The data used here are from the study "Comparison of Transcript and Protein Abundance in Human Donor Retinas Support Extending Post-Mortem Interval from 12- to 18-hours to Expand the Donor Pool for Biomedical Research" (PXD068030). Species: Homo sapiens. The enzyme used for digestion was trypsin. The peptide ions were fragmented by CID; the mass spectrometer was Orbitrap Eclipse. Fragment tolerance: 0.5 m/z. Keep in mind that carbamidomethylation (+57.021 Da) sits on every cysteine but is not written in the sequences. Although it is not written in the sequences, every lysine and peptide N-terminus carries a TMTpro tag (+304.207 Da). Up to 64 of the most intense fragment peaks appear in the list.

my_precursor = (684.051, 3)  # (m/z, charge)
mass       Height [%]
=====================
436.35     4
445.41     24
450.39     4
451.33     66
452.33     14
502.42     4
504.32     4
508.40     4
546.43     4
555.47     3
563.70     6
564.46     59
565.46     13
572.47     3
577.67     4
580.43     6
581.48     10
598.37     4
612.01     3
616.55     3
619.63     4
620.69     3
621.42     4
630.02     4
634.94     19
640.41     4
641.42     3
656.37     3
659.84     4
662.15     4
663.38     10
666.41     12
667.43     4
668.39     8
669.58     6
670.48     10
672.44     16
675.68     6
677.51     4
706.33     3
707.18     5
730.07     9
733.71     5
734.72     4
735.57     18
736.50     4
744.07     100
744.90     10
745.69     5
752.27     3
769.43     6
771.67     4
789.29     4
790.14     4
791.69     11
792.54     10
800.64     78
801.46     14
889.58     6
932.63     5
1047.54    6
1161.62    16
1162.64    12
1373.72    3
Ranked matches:
* SYLTYDNPDILK - confident, 99%
Modified residues: only the fixed ones | Calculated mass: 2049.1280 Da | Explained intensity: 66% | Backbone bonds with an ion: 10 of 11 | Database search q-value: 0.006 | Source protein: Pikachurin (EGFLAM, Q63HQ2) | Species: Homo sapiens | Measured neutral mass: 2049.131 Da | Order taken from the database: S1-Y2
Labelled peaks: 744.07 = b10++; 800.64 = b11++; 451.33 = y1; 564.46 = y2; 445.41 = y5++; 1161.62 = b7; 452.33 = y1 iso1; 565.46 = y2 iso1; 1162.64 = b7 iso1; 791.69 = b11-H2O++; 581.48 = b7++; 792.54 = y4; 668.39 = b3; 889.58 = y5; 769.43 = b4; 1047.54 = b6; 932.63 = b5; 502.42 = y6++; 677.51 = y3; 546.43 = y2-H2O; 640.41 = a3; 630.02 = b8++; 1373.72 = b9; 555.47 = b2